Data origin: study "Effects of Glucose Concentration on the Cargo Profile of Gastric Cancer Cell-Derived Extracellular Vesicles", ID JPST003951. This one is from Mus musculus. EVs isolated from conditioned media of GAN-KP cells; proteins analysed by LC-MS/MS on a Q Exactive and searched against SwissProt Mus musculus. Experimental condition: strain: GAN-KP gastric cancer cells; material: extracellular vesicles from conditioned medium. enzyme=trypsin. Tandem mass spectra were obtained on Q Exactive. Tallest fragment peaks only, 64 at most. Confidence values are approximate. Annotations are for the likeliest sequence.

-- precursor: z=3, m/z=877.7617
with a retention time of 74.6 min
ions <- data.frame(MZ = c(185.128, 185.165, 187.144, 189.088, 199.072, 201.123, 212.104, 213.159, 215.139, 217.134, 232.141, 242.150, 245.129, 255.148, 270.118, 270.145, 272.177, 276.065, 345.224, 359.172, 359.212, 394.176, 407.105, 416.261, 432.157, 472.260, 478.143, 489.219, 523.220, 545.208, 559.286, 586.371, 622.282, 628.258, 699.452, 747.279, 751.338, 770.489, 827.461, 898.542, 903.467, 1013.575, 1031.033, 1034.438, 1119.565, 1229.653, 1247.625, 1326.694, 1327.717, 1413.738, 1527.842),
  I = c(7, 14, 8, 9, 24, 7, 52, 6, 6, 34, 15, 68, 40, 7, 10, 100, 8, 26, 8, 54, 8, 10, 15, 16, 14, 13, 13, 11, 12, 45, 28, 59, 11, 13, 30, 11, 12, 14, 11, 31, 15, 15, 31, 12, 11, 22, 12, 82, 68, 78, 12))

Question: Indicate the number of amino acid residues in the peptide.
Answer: Residue count: 25.

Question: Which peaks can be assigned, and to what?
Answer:
ion	m/z
int. AL	185.128
int. LS	201.123
int. PN	212.104
y_2	232.141
a_3	242.150
b_3	270.145
int. C(+57.02)D	276.065
y_3	345.224
int. PNF	359.172
int. C(+57.02)DM	407.105
y_4	416.261
int. GVC(+57.02)D	432.157
int. PNFL	472.260
int. C(+57.02)DMA	478.143
b_5	545.208
int. PNFLS	559.286
y_6	586.371
int. PSEDQA	628.258
y_7	699.452
b_7	747.279
y_8	770.489
y_9	898.542
y_10	1013.575
y_12	1229.653
y_13	1326.694
y_14	1413.738

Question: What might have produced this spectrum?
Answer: (+42.01)-AGVC(+57.02)DMAPNFLSPSEDQALGLALGR
Probability: 0.99